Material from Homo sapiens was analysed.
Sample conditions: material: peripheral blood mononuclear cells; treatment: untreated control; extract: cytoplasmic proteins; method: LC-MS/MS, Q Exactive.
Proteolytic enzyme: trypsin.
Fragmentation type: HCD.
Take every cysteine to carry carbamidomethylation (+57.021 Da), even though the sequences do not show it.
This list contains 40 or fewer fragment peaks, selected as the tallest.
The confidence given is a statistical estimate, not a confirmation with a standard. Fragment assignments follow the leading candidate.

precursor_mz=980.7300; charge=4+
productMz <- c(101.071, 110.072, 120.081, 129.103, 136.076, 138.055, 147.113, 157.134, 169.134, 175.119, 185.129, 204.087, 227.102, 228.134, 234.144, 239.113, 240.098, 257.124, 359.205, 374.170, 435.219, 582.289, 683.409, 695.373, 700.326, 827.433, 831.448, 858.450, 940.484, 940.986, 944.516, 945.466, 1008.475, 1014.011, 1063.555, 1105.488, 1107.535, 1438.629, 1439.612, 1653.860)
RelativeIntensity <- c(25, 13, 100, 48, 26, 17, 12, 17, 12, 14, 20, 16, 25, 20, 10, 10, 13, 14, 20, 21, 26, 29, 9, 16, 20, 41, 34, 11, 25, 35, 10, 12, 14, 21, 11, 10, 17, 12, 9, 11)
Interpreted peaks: immonium Q 101.071, immonium F 120.081, y1-H2O+ 129.103, immonium Y 136.076, y1+ 147.113, internal LA-CO 157.134, internal LA 185.129, internal PE 227.102, internal VQ 228.134, y2+ 234.144, internal PEF 374.170, y4+ 435.219, y5+ 582.289, b6+ 683.409, y6+ 695.373, b14++ 827.433, b16++ 940.484, b16++ isotope 940.986, y8+ 945.466, b17++ 1014.011, b18++ 1063.555, y9+ 1105.488, y12+ 1438.629, b14+ 1653.860
Potential peptides: {"KLAQLEKLQDEELDPEFVQQ(deam)VADFCSYIFSNSK": "35%", "KLAQLEKLQDEELDPEFVQ(deam)QVADFCSYIFSNSK": "30%", "KLAQLEKLQDEELDPEFVQQVADFCSYIFSNSK selected as M+1": "20%"}
Neutral mass: 3918.891 Da